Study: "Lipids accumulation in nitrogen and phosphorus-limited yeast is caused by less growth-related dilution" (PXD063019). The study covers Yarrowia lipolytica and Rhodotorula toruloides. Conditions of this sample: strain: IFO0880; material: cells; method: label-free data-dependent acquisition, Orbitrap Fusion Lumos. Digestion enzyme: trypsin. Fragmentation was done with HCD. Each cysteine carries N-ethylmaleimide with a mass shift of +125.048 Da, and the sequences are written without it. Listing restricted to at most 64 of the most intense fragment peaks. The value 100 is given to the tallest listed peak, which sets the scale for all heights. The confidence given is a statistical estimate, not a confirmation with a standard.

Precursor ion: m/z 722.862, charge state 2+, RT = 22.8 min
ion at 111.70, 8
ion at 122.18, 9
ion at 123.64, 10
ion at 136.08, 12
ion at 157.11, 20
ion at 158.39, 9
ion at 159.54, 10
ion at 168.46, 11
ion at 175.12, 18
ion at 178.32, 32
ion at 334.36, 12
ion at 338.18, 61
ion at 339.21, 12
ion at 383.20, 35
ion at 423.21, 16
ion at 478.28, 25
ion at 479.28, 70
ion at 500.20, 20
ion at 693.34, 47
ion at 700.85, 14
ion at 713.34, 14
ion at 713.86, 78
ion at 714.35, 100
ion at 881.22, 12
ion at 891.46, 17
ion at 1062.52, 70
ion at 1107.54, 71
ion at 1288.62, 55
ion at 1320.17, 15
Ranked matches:
#1 RPEPAAPATSEYR (fairly high)
PTMs: none; Chemical formula: C62H97N19O21; Cleavages seen: 5 of 12; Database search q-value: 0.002; Protein match: BY PROTMAP: gi|342320655|gb|EGU12594.1| putative ER organization and biogenesis-related protein [Rhodotorula glutinis ATCC 204091] (FGENESH: predicted gene_1.169, A0A0K3C648); Position in protein: 540-552; Observed mass: 1443.709 Da; Residues the ladder does not order: P2-E3, P4-T9, S10-E11
Peak labels: 136.08 immonium Y, 157.11 y1-18, 175.12 y1, 338.18 y2, 383.20 b3, 713.86 parent-18^2, 714.35 parent-17^2, 891.46 b9, 1062.52 y10, 1107.54 b11, 1288.62 y12